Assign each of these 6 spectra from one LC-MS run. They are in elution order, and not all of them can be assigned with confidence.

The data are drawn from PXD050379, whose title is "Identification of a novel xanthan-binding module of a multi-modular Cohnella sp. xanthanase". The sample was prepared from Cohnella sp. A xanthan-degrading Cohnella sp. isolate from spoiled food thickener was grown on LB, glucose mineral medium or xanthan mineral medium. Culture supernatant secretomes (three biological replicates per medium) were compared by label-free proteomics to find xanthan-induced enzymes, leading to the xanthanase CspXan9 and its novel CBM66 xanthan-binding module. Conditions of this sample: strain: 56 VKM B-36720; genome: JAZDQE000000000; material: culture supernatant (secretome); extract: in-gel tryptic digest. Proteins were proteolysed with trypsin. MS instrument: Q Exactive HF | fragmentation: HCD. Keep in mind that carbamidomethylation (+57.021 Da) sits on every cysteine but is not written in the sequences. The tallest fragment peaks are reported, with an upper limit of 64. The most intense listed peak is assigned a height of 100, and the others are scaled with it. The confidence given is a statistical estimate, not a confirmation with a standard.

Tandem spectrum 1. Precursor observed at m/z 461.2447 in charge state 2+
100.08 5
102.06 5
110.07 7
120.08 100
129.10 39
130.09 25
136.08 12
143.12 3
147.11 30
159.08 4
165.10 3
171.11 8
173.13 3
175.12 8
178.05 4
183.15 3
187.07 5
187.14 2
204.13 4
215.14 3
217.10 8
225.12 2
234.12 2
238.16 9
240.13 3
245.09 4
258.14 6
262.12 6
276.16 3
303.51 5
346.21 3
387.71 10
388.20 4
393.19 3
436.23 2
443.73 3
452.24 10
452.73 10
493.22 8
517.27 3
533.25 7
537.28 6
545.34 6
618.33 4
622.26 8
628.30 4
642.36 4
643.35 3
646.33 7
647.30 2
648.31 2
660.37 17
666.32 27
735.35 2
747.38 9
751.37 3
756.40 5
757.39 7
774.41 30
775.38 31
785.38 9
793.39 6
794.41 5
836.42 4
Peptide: FNDAKAQK
Est. probability: 0.95
Marked peaks: imm F 120.08, y1-H2O 129.10, y1-NH3 130.09, y1 147.11, int. DA-CO 159.08, int. DA 187.07, a2 234.12, b2-NH3 245.09, y2-NH3 258.14, b2 262.12, y3 346.21, y7++ 387.71, parent-H2O++ 452.24, parent-NH3++ 452.73, y5 545.34, y6-H2O 642.36, y6-NH3 643.35, y6 660.37, a7 747.38, y7-H2O 756.40, y7-NH3 757.39, y7 774.41, b7 775.38

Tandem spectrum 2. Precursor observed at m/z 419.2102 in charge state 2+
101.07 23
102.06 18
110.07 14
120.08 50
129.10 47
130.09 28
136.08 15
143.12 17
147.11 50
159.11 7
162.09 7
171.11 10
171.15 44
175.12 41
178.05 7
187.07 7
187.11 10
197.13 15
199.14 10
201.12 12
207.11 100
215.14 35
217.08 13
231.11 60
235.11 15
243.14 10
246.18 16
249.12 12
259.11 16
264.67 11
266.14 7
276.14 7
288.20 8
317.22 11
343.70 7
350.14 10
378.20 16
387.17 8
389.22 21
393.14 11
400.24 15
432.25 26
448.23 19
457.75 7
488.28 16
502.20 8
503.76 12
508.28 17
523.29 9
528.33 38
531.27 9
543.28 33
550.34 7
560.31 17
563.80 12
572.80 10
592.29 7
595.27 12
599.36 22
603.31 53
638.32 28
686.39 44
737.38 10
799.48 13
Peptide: SFDVGGQK
Est. probability: 0.65
Lower-ranked matches: anything else (0.35)
Marked peaks: imm Q 101.07, imm F 120.08, y1-H2O 129.10, y1-NH3 130.09, y1 147.11, a2 207.11, b2 235.11, b3 350.14, y4 389.22, y5 488.28, y6 603.31
Likely co-fragmented peptide: IETDLSAPQKR (3+, m/z 419.90): y1 175.12, b2 243.14, y4 528.33, y5 599.36, y6 686.39, y7 799.48

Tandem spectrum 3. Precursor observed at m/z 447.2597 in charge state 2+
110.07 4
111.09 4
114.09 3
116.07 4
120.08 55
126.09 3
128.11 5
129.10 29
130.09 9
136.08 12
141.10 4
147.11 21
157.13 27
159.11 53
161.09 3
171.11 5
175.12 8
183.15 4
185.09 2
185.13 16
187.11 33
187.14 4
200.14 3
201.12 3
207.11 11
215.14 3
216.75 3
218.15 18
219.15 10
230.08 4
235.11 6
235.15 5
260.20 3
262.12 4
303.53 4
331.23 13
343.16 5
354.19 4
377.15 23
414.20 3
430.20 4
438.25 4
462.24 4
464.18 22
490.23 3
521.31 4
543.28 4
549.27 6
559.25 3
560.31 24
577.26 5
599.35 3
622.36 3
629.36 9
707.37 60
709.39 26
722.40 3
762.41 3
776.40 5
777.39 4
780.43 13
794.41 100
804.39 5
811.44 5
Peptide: LASTGGFLK
Est. probability: 0.95
Marked peaks: imm F 120.08, y1-H2O 129.10, y1-NH3 130.09, y1 147.11, a2 157.13, b2 185.13, y2 260.20, int. GGF 262.12, parent-H2O++ 438.25, y5 521.31, y6 622.36, y7 709.39, y8-H2O 762.41, y8 780.43

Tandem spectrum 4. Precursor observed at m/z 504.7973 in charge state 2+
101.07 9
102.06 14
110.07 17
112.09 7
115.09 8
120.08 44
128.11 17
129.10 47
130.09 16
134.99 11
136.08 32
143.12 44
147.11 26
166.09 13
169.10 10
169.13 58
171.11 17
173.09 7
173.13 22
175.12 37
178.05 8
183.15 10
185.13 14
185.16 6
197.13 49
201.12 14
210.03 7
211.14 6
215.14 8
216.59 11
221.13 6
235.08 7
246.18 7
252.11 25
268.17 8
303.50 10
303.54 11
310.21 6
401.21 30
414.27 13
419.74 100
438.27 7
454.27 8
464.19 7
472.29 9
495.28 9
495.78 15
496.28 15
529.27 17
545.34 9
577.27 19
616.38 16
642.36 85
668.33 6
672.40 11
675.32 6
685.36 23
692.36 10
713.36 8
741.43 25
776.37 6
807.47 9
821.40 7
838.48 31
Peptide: GLPVLQPER
Est. probability: 0.90
Marked peaks: imm Q 101.07, imm E 102.06, imm R-NH3 112.09, a2 143.12, b2 171.11, y1 175.12, b3 268.17, int. LPV 310.21, y3 401.21, y7++ 419.74, int. PVLQ 438.27, parent-H2O++ 495.78, parent-NH3++ 496.28, y4 529.27, y5 642.36, y6 741.43, y7 838.48

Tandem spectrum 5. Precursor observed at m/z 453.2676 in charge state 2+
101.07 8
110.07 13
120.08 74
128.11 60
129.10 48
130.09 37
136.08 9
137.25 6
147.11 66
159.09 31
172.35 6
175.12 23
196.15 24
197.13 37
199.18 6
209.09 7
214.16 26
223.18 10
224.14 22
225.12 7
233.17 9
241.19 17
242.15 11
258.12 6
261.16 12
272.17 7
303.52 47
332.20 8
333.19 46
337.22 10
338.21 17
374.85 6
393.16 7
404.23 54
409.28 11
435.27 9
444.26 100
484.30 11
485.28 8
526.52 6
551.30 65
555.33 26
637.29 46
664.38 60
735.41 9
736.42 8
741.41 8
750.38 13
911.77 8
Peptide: QLLFAWK
Est. probability: 0.90
Marked peaks: a1 101.07, imm F 120.08, y1-H2O 129.10, y1-NH3 130.09, y1 147.11, imm W 159.09, a2 214.16, b2-H2O 224.14, b2-NH3 225.12, int. LF-CO 233.17, b2 242.15, int. AW 258.12, int. LF 261.16, int. LFA 332.20, y2 333.19, b3-H2O 337.22, b3-NH3 338.21, y3 404.23, parent-H2O++ 444.26, b4-H2O 484.30, b4-NH3 485.28, y4 551.30, b5-H2O 555.33, y5 664.38, b6-H2O 741.41

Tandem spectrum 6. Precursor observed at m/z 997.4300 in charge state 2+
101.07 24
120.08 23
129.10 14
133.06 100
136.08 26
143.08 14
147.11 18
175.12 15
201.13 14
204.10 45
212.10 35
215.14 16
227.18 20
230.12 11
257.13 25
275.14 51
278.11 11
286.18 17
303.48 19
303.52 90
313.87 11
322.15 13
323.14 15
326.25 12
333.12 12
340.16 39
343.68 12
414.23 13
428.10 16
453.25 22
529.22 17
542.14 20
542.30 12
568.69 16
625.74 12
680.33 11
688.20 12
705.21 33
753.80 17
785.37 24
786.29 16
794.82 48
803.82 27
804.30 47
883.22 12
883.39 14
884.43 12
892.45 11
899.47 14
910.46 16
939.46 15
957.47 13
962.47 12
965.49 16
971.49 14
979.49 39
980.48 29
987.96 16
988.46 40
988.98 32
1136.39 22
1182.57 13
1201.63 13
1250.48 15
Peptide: unidentified